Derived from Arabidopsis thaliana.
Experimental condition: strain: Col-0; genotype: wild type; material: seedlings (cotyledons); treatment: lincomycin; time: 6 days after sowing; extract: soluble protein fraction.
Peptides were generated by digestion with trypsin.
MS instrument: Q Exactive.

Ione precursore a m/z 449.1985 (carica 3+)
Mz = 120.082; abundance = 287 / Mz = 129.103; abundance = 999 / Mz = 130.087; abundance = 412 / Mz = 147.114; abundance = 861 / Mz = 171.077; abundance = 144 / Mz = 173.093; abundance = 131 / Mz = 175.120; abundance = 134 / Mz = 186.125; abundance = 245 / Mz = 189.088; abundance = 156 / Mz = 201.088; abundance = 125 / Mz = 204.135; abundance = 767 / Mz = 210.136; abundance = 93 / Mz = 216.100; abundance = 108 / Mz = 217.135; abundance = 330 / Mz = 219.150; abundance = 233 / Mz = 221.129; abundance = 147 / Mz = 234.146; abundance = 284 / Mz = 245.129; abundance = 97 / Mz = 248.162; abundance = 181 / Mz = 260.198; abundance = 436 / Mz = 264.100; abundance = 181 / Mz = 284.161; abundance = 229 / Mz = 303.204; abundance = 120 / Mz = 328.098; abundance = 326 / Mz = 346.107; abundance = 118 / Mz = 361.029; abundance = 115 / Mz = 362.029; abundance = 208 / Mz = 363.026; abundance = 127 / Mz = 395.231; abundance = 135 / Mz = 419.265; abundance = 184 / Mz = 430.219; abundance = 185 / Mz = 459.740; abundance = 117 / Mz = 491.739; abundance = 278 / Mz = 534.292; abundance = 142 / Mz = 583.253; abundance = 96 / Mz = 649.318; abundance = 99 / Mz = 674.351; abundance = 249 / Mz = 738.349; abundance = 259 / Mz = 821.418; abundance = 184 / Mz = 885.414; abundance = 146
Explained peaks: [(147.114, "y1+"), (419.265, "y4+"), (210.136, "y4++"), (534.292, "y5+"), (738.349, "y7+"), (885.414, "y8+"), (491.739, "y9++"), (129.103, "y1-H2O+"), (130.087, "y1-NH3+"), (674.351, "y7-CH4SO+"), (821.418, "y8-CH4SO+"), (459.740, "y9-CH4SO++"), (346.107, "b3-H2O+"), (189.088, "a2+"), (120.082, "immonium F")]
Candidate sequences:
1) ESM[Oxidation]PFGM[Oxidation]DSGKK	confident, 99%
Molecular formula: C55H88N14O21S2; Error: +3.5 ppm; Share of listed intensity explained: 46%; Observed mass: 1344.574 Da; Order taken from the database: E1-M3, G6-M7, S9-K11